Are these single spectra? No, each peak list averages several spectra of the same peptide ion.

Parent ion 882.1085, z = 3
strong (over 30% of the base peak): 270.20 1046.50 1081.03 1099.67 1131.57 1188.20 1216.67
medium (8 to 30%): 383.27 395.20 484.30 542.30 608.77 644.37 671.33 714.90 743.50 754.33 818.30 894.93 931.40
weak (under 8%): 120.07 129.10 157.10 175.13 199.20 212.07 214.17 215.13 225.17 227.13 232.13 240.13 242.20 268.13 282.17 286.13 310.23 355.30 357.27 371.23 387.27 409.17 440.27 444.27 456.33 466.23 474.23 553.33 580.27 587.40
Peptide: GVILTSERPGIFSAGLDLM(+15.99)EM(+15.99)YGR (99%)
Elemental formula: C115H186N30O37S2
Explained intensity: 83%
Bonds covered: 16 of 23
From protein: Enoyl-CoA delta isomerase 1, mitochondrial (Eci1, P23965)
Location: 80-103
Order not shown by the fragments: G1-I3, E7-R8, P9-S13
Interpreted peaks: imm(F) (120.07), a2 (129.10), y1 (175.13), y2-H2O (214.17), y2 (232.13), a3 (242.20), b3 (270.20), b6^2 (286.13), a4 (355.30), b4 (383.27), y3 (395.20), a5 (456.33), b5 (484.30), y4 (542.30), b6-H2O (553.33), y9^2 (580.27), y10^2 (608.77), y11^2 (644.37), y5 (671.33), b14^2 (714.90), b15^2 (743.50), y6 (818.30), y16^2 (894.93), y7 (931.40), y8 (1046.50), y19^2 (1081.03), y20^2 (1131.57), y21^2 (1188.20), y10 (1216.67)

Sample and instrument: The sample material stems from Rattus norvegicus. The spectra were recorded with CID fragmentation. The fragment scans are low resolution (about ±0.5 m/z).